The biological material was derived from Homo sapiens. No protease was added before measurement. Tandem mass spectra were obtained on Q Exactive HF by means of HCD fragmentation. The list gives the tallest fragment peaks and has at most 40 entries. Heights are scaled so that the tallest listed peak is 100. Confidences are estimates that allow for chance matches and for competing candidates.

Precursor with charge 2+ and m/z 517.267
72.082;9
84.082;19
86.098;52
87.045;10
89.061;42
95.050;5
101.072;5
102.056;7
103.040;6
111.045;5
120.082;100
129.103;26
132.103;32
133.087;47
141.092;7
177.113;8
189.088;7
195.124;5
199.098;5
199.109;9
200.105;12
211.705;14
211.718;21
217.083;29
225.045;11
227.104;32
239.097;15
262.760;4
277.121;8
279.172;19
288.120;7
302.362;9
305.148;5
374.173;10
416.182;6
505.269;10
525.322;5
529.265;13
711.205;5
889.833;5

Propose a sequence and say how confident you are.
SEAQLPEFL (near certain)

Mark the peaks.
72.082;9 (unknown)
84.082;19 (unknown)
86.098;52 (immonium L/I)
87.045;10 (unknown)
89.061;42 (unknown)
95.050;5 (unknown)
101.072;5 (immonium Q)
102.056;7 (immonium E)
103.040;6 (unknown)
111.045;5 (unknown)
120.082;100 (immonium F)
129.103;26 (unknown)
132.103;32 (y1)
133.087;47 (unknown)
141.092;7 (unknown)
177.113;8 (unknown)
189.088;7 (a2)
195.124;5 (unknown)
199.098;5 (unknown)
199.109;9 (internal PE-CO)
200.105;12 (internal AQ)
211.705;14 (unknown)
211.718;21 (unknown)
217.083;29 (b2)
225.045;11 (unknown)
227.104;32 (internal PE)
239.097;15 (unknown)
262.760;4 (unknown)
277.121;8 (internal EF)
279.172;19 (y2)
288.120;7 (b3)
302.362;9 (unknown)
305.148;5 (unknown)
374.173;10 (internal PEF)
416.182;6 (b4)
505.269;10 (y4)
525.322;5 (unknown)
529.265;13 (b5)
711.205;5 (unknown)
889.833;5 (unknown)

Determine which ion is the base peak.
At m/z 120.082: immonium F, corresponding to the immonium ion of phenylalanine.

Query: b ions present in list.
b2, b3, b4 and b5.

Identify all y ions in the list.
y1, y2 and y4.